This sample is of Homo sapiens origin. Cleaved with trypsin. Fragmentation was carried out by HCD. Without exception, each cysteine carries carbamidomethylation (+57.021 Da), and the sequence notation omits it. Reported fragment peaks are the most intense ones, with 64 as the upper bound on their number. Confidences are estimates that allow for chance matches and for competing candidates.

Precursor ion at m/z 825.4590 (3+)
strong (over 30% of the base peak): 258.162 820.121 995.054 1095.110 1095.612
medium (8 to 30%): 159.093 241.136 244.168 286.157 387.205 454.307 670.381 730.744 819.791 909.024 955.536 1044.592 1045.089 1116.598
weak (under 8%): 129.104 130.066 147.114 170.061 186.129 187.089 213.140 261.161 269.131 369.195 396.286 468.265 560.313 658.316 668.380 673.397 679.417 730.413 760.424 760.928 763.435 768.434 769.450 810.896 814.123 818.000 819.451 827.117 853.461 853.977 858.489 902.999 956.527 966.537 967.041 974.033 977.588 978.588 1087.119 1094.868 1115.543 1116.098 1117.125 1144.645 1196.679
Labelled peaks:
147.114	y1
244.168	y2
670.381	y6
769.450	y7
955.536	y8
909.024	y15(2+)
966.537	y16(2+)
995.054	y17(2+)
1044.592	y18(2+)
1095.110	y19(2+)
730.413	y19(3+)
1144.645	y20(2+)
763.435	y20(3+)
286.157	b2
387.205	b3
658.316	b6
760.424	b13(2+)
853.461	b14(2+)
902.999	b15(2+)
1116.098	b19(2+)
129.104	y1-H2O
369.195	b3-H2O
468.265	b4-H2O
258.162	a2
819.451	parent-H2O(3+)
819.791	parent-NH3(3+)
159.093	immonium W
730.744	y19(3+) M+1
820.121	parent-NH3(3+) M+1
967.041	y16(2+) M+1
1045.089	y18(2+) M+1
1095.612	y19(2+) M+1
1116.598	b19(2+) M+1
Assignment: WVTVGDTSLRIYKWVPVTEPK
Confidence: 99%
Other candidates: -
Mods: none | Formula: C117H180N28O31 | Explained intensity: 84% | From protein: B-cell CLL/lymphoma 7 protein family member A (BCL7A, Q4VC05) | Location: 35-55 | Neutral mass: 2473.355 Da